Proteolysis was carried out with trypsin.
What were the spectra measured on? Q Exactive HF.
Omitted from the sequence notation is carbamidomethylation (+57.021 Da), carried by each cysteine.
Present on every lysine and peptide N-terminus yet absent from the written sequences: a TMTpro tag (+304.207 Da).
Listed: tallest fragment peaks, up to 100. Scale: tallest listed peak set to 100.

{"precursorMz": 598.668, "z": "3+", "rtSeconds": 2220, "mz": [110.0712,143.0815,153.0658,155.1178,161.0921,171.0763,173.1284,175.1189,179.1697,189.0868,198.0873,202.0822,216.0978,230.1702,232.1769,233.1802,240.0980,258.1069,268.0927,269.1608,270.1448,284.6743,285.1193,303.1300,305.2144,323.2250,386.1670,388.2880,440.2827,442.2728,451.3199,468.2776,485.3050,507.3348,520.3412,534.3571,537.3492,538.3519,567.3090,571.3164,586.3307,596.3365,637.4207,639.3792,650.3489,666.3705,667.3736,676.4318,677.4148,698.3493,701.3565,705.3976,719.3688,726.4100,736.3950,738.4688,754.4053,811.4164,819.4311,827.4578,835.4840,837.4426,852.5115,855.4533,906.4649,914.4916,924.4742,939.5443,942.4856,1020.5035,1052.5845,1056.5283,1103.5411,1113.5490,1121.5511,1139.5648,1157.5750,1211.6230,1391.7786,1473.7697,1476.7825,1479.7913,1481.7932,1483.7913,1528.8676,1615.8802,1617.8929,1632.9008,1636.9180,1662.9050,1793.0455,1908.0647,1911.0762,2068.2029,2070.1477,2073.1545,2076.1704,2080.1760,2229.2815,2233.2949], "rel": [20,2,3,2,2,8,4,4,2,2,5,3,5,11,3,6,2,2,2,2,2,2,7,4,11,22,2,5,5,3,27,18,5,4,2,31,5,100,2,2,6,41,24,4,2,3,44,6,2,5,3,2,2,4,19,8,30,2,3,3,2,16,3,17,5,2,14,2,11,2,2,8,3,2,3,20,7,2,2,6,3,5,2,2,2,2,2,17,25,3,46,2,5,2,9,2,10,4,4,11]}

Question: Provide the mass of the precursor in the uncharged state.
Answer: Using (m/z − 1.00728) × 3, the mass is 1792.982 Da.

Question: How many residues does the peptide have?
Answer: Peptide length = 11 residues.

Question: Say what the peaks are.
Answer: y1 (451.3199); y2 (538.3519); y3 (637.4207); y4 (738.4688); y5 (852.5115); y6 (939.5443); b1 (468.2776); b2 (596.3365); b3 (667.3736); b4 (754.4053); b5 (855.4533); b6 (942.4856); b7 (1056.5283); b8 (1157.5750); y2-H2O (520.3412); y5-NH3 (835.4840); b3-NH3 (650.3489); b4-H2O (736.3950); b5-H2O (837.4426); b6-H2O (924.4742); b8-H2O (1139.5648); a1 (440.2827); a3 (639.3792); a4 (726.4100); a5 (827.4578); a6 (914.4916); int. ST-CO (161.0921); int. ST-H2O (171.0763); int. ST (189.0868); int. NT-H2O (198.0873); int. SN (202.0822); int. NT (216.0978); int. TSN-H2O (285.1193); int. TSN (303.1300); intact tag (305.2144)

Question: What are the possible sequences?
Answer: YQASTSNTVSK (99%)

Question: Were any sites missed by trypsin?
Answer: No, none.

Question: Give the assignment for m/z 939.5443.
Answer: That peak, m/z 939.5443, is y6: the last 6 residues (SNTVSK), charge 1+.